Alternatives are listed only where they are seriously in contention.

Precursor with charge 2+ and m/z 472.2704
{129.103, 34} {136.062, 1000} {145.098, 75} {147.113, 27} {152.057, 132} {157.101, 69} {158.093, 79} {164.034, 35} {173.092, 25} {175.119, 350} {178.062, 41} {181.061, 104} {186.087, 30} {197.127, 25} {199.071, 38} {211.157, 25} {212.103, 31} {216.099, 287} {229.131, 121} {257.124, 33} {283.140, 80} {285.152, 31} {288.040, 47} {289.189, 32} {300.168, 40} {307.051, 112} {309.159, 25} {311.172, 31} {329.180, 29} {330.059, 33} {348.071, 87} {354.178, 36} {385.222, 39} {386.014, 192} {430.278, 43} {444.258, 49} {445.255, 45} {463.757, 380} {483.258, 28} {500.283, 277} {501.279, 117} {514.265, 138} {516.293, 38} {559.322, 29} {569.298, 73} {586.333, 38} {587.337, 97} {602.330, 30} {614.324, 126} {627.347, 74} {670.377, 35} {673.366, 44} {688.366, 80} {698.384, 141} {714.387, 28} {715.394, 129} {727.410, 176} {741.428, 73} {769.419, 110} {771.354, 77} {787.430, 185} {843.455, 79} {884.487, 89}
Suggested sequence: RVEEIAAR
Probability: 99%
Alternative assignments: none
Modified residues: none | Calculated mass: 942.5247 Da | Error: +1.7 ppm | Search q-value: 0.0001 | From protein: ATP phosphoribosyltransferase (hisG, Q579Q6) | Protein's organism: Brucella abortus | Precursor neutral mass: 942.526 Da | Residues whose order the peaks leave open: none
Peak assignments:
158.093: y1-17
175.119: y1
229.131: y2-17
300.168: y3-17
385.222: b3
430.278: y4
463.757: precursor-17^2+
514.265: b4
559.322: y5
627.347: b5
688.366: y6
698.384: b6
741.428: a7
769.419: b7
787.430: y7
Likely also present: SQLNPNAAK [z=2] - y1 147.113, b2 216.099, y3 289.189, b3 329.180, y5 500.283, y6 614.324, y7 727.410

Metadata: The sample was obtained from Brucella abortus. Sample conditions: strain: 104-M; material: cells. Proteolysis was carried out with trypsin. Instrument = Q Exactive.